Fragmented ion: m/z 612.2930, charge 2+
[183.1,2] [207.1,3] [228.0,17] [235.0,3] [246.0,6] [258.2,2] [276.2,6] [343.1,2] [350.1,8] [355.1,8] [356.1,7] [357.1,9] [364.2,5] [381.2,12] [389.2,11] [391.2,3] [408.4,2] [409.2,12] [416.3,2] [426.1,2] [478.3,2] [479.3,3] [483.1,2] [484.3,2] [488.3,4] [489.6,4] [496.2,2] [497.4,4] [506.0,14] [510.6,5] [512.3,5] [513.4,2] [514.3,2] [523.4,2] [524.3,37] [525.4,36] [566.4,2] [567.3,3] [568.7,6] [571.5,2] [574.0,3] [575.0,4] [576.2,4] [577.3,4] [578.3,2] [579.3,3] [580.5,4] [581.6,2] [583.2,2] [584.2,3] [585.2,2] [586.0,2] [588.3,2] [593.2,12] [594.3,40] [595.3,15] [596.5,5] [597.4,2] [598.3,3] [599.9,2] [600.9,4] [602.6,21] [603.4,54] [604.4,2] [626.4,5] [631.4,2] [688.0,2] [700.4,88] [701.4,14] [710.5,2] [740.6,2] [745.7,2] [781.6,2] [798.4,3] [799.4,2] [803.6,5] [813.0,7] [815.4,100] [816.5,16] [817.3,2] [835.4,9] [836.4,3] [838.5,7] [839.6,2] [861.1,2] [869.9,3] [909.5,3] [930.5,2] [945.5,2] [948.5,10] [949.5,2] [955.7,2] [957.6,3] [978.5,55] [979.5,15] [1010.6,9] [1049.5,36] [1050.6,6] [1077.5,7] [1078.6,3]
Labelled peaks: [(228.0, "b3-H2O"), (258.2, "y2-H2O"), (276.2, "y2"), (381.2, "a4"), (389.2, "y3"), (391.2, "b4-H2O"), (409.2, "b4"), (488.3, "y4"), (496.2, "a5"), (524.3, "b5"), (700.4, "y6"), (701.4, "y6+i"), (798.4, "y7-NH3"), (799.4, "y7-NH3+i"), (815.4, "y7"), (816.5, "y7+i"), (835.4, "b8"), (836.4, "b8+i"), (930.5, "b9-H2O"), (948.5, "b9"), (949.5, "b9+i"), (978.5, "y8"), (979.5, "y8+i"), (1049.5, "y9"), (1050.6, "y9+i"), (1077.5, "b10"), (1078.6, "b10+i")]
Ranked matches:
1. SSAYDPDVIEK	99%
PTMs: none
Formula: C53H82N12O21
Explained intensity: 53%
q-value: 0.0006
Protein's organism: Butyrivibrio fibrisolvens
Residues whose order the peaks leave open: P6-D7

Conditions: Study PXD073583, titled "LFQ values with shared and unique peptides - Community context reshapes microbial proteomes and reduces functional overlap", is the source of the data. Sample conditions: medium: YCFA medium. Digested with trypsin. Fragmentation technique: CID. Low-resolution MS/MS; allow 0.5 m/z on fragment masses.